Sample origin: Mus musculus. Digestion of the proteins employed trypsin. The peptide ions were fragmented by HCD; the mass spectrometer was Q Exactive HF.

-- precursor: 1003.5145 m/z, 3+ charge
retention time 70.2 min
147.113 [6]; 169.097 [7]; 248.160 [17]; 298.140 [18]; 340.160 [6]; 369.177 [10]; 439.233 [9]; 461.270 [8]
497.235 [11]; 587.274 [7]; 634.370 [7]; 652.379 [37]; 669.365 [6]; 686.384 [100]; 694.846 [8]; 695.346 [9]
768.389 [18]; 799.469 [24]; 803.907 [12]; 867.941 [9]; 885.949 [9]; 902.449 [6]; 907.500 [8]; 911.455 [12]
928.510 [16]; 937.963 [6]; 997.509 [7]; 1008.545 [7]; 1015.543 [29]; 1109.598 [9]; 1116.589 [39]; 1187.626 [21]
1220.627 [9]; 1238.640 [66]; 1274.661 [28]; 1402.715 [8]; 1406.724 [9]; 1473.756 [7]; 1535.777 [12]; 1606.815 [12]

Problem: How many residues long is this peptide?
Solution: Length: 29 residues.

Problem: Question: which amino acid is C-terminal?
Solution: K, lysine.

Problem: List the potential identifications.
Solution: ERLGPVPSATTEPAEAQSATSELPQNVTK
Chance of being right: 99%

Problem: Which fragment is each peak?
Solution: 147.113 (y1); 169.097 (internal PA); 248.160 (y2); 298.140 (internal EPA); 340.160 (internal PQN); 369.177 (internal PAEA); 439.233 (b4-NH3); 461.270 (y4); 497.235 (internal PAEAQ); 634.370 (b6-H2O); 652.379 (b6); 686.384 (y6); 768.389 (b15^2); 799.469 (y7); 803.907 (b16^2); 867.941 (b17^2); 885.949 (y17^2); 902.449 (b18-H2O^2); 907.500 (b9); 911.455 (b18^2); 928.510 (y8); 937.963 (b19-H2O^2); 1008.545 (b10); 1015.543 (y9); 1109.598 (b11); 1116.589 (y10); 1187.626 (y11); 1220.627 (b12-H2O); 1238.640 (b12); 1274.661 (y12); 1402.715 (y13); 1406.724 (b14); 1473.756 (y14); 1535.777 (b15); 1606.815 (b16)

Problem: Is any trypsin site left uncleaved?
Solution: 1, on the C-terminal side of R2.

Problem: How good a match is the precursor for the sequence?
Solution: The calculated m/z is 1003.5106, so the error is +3.9 ppm.

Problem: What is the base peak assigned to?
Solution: Assignment for m/z 686.384: y6, i.e. the last 6 residues (PQNVTK), charge 1+.